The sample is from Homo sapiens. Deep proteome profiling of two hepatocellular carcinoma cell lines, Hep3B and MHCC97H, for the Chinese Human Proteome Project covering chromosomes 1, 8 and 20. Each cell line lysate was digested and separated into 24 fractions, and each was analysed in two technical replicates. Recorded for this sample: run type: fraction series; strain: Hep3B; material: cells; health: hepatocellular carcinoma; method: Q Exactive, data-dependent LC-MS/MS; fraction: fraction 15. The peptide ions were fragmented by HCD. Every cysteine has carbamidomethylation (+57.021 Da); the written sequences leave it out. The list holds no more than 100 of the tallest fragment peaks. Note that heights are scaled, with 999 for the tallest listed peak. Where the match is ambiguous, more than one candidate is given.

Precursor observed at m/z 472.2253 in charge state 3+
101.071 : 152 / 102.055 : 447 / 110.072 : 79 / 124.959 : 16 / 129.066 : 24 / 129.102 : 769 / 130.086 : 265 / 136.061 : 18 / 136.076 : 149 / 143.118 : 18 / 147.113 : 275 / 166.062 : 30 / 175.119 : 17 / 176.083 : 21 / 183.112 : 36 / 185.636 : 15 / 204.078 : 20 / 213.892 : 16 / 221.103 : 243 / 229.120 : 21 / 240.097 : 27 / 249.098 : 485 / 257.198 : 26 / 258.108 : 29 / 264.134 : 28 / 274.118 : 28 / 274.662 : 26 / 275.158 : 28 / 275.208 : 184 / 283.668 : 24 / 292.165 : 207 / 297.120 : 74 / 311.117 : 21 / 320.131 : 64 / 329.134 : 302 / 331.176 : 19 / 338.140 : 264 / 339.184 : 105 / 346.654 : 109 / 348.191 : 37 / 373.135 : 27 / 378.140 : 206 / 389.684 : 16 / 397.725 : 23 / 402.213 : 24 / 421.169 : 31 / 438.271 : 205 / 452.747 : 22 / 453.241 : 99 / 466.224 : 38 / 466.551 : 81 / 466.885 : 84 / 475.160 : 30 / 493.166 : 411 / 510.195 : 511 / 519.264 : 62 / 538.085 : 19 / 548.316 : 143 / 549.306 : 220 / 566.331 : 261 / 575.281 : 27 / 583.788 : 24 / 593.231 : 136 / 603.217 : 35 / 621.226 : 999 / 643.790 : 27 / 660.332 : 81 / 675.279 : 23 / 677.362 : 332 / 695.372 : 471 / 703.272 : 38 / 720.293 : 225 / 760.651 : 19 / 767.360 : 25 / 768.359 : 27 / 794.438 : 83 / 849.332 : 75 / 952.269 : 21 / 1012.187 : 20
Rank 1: [Gln->pyro-Glu]-QHEDQVEQYKK, 99%
Molecular formula: C61H91N17O22; Mass error: +1.1 ppm; Share of listed intensity explained: 85%; Protein match: Prelamin-A/C (LMNA, P02545); Species: Homo sapiens; Precursor neutral mass: 1413.654 Da
Assigned peaks: imm(Q) = 101.071 | imm(E) = 102.055 | imm(H) = 110.072 | y1-H2O = 129.102 | y1-NH3 = 130.086 | imm(Y) = 136.076 | y1 = 147.113 | a2 = 221.103 | internal VE = 229.120 | internal EQ-H2O = 240.097 | b2 = 249.098 | y2-H2O = 257.198 | internal EQ = 258.108 | y4-NH3^2 = 275.158 | y2 = 275.208 | y4^2 = 283.668 | internal YK = 292.165 | b5^2 = 311.117 | y5-H2O^2 = 339.184 | y5^2 = 348.191 | internal EDQ = 373.135 | b3 = 378.140 | y6^2 = 397.725 | internal EQY = 421.169 | y3 = 438.271 | y7-H2O^2 = 452.747 | y7-NH3^2 = 453.241 | precursor-H2O^3 = 466.224 | precursor-NH3^3 = 466.551 | precursor-NH3^3 M+1 = 466.885 | b4-H2O = 475.160 | b4 = 493.166 | internal HEDQ = 510.195 | y8^2 = 519.264 | y4-H2O = 548.316 | y4-NH3 = 549.306 | y4 = 566.331 | y9-NH3^2 = 575.281 | y9^2 = 583.788 | a5 = 593.231 | b5-H2O = 603.217 | b5 = 621.226 | y5-H2O = 677.362 | y5 = 695.372 | b6-NH3 = 703.272 | b6 = 720.293 | y6 = 794.438 | b7 = 849.332